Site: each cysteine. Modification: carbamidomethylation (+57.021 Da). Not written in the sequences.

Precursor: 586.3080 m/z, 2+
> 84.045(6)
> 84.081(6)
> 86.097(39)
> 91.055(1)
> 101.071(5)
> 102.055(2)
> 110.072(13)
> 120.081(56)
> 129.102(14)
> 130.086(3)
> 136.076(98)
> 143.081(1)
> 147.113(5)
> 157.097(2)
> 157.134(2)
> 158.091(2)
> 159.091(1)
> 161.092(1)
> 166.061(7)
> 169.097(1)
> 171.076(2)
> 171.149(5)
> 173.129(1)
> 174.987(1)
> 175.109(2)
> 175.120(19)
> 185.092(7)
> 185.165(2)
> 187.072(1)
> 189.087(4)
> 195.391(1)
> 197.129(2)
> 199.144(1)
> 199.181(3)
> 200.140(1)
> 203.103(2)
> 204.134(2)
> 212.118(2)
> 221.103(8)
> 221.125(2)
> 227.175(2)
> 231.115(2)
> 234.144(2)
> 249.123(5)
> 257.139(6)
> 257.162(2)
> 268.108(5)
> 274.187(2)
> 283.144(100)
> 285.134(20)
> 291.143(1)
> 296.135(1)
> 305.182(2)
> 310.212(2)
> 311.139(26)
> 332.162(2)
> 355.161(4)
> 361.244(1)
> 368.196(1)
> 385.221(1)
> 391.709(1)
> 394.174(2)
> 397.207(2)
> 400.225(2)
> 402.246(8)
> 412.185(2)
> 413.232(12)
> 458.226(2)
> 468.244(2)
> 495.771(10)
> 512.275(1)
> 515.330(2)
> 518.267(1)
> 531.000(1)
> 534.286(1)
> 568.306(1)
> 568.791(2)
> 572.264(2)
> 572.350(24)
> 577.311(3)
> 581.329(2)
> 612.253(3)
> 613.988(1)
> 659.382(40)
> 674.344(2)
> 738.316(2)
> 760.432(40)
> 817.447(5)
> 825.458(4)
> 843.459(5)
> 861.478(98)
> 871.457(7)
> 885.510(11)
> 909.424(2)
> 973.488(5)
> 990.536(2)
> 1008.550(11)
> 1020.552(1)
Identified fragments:
84.045 → immonium Q-NH3
86.097 → immonium L/I
101.071 → immonium Q
120.081 → immonium F
136.076 → immonium Y
158.091 → y1-NH3+
161.092 → int. TS-CO
171.076 → int. TS-H2O
175.109 → int. TT-CO
175.120 → y1+
185.092 → int. TT-H2O
189.087 → int. TS
203.103 → int. TT
231.115 → int. FT-H2O
249.123 → int. FT
257.162 → y2-NH3+
274.187 → y2+
283.144 → a2+
311.139 → b2+
385.221 → y3-NH3+
394.174 → b3-H2O+
402.246 → y3+
412.185 → b3+
495.771 → y9-H2O++
515.330 → y4+
572.350 → y5+
659.382 → y6+
760.432 → y7+
861.478 → y8+
990.536 → y9-H2O+
1008.550 → y9+
Proposed peptide: YFTTSGIQVR (0.99)
Mods: none | Theoretical neutral mass: 1170.6033 Da | Matched intensity: 73% | Neutral mass: 1170.601 Da | Stretches of unproven order: none

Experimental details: Taxon: Homo sapiens. Experimental condition: run type: fraction series; strain: Hep3B; material: cells; health: hepatocellular carcinoma; method: Q Exactive, data-dependent LC-MS/MS; fraction: fraction 10. Fragmentation was carried out by HCD.